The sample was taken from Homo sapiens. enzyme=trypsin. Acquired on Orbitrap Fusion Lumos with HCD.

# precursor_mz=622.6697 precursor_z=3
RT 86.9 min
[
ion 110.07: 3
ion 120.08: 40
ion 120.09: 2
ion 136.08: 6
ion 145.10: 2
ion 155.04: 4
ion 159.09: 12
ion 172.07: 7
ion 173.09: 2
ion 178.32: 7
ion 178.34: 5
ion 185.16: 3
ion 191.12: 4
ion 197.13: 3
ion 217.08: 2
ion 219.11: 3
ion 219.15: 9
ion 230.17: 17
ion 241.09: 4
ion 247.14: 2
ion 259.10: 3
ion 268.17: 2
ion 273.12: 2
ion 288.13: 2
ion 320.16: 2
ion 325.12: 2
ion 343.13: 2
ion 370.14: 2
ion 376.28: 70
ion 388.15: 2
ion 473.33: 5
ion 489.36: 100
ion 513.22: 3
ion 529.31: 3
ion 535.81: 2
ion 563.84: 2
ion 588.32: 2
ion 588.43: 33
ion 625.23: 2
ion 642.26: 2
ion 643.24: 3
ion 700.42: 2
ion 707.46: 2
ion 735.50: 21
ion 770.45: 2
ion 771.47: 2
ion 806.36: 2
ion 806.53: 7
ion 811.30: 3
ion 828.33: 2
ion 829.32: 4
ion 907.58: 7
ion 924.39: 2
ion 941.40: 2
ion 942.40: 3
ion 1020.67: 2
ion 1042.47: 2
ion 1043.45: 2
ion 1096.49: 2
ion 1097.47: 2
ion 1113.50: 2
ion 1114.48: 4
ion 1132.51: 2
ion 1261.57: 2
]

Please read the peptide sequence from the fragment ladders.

Converting the precursor at m/z 622.6697 (3+) to neutral mass gives 1864.987 Da.

Starting from water plus a proton (19.018), the y series reads from the C-terminus:
y1 376.28: +357.26 = K(+229.16)
y2 489.36: +113.08 = L/I
y3 588.43: +99.07 = V
y4 735.50: +147.07 = F
y5 806.53: +71.03 = A
y6 907.58: +101.05 = T
y7 1020.67: +113.09 = L/I
What remains between the final y ion and the whole peptide (MH+)? 845.32 = residues not identified by this step

From a start of one proton (1.007), the b ions read from the N-terminal end:
b2 172.07: +171.06 = maybe G + N; order not shown
b3 259.10: +87.03 = S
b4 388.15: +129.05 = E

From b 388.15, y 1020.67 and the neutral mass: 458.18 = residues not identified by this step

From these steps alone: [gap 171.06]SE[gap 458.18]LTAFVLK(tmt). L is written for L/I.

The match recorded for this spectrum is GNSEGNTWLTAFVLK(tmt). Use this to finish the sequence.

- GN: calculated 171.064, observed 171.06
- GNTW: calculated 458.191, observed 458.18
The peptide's calculated mass is 1864.989 Da.

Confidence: very high
Interpreted peaks:
m/z 120.08: imm. F
m/z 145.10: TA-CO internal
m/z 155.04: b2-NH3
m/z 159.09: imm. W
m/z 172.07: b2
m/z 173.09: TA internal
m/z 191.12: AF-CO internal
m/z 217.08: SE internal
m/z 219.11: AF internal
m/z 219.15: FV-CO internal
m/z 230.17: tag ion
m/z 241.09: b3-H2O
m/z 247.14: FV internal
m/z 259.10: b3
m/z 273.12: GNT internal
m/z 288.13: TW internal
m/z 320.16: TAF internal
m/z 370.14: b4-H2O
m/z 376.28: y1
m/z 388.15: b4
m/z 489.36: y2
m/z 588.43: y3
m/z 643.24: b7-NH3
m/z 735.50: y4
m/z 806.53: y5
m/z 828.33: b8-H2O
m/z 907.58: y6
m/z 941.40: b9-H2O
m/z 942.40: b9-NH3
m/z 1020.67: y7
m/z 1042.47: b10-H2O
m/z 1113.50: b11-H2O
m/z 1114.48: b11-NH3